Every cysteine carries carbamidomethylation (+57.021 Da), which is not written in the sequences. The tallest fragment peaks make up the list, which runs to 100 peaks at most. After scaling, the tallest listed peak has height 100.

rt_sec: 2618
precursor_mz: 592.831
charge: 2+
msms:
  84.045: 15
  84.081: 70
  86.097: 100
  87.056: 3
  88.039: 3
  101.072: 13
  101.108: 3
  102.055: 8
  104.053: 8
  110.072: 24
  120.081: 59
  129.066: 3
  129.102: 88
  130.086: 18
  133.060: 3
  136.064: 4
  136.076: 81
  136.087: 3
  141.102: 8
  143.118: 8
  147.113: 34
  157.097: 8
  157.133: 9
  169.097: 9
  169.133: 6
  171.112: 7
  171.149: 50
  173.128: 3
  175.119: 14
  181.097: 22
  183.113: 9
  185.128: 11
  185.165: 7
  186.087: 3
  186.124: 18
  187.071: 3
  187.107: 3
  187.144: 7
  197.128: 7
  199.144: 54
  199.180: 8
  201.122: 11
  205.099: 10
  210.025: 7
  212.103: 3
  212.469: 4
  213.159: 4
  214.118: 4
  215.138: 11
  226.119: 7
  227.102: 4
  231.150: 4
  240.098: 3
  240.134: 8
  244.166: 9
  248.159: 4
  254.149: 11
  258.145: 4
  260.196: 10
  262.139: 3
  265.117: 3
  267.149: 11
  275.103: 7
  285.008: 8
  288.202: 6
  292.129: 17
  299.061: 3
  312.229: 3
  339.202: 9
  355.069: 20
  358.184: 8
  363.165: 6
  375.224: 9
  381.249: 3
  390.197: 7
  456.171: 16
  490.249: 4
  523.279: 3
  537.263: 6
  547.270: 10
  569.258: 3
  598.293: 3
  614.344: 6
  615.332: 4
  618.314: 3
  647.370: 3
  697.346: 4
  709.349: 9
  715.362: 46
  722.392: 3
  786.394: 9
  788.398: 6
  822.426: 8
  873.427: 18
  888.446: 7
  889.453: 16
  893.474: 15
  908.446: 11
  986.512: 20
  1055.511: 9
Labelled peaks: L/I immonium at 86.097 | y1-18 at 129.102 | K-17 immonium at 84.081 | b2 at 199.144 | a2 at 171.149 | y7 at 715.362 | y1 at 147.113 | y10 at 986.512 | y9 at 873.427 | y1-17 at 130.086 | int(PAGN(+0.98)D) at 456.171 | b10-17 at 908.446 | y2 at 260.196 | y5 at 547.270 | y3 at 375.224 | y8 at 786.394 | int(APA) at 240.134 | y7^2 at 358.184 | int(PAG) at 226.119 | y4 at 490.249 | y7-18 at 697.346 | D immonium at 88.039 | K immonium at 101.108 | int(PAGN(+0.98)DL) at 569.258 | b3 at 312.229 | b4-18 at 381.249 | y6 at 618.314
Proposed peptide: VVISAPAGN(+0.98)DLK
Conf.: almost certain, 99%
PTMs: deamidation on N9; Share of listed intensity explained: 47%; Neutral mass: 1183.647 Da

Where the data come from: The sample was digested using trypsin. The experiment used Q Exactive HF as its mass spectrometer.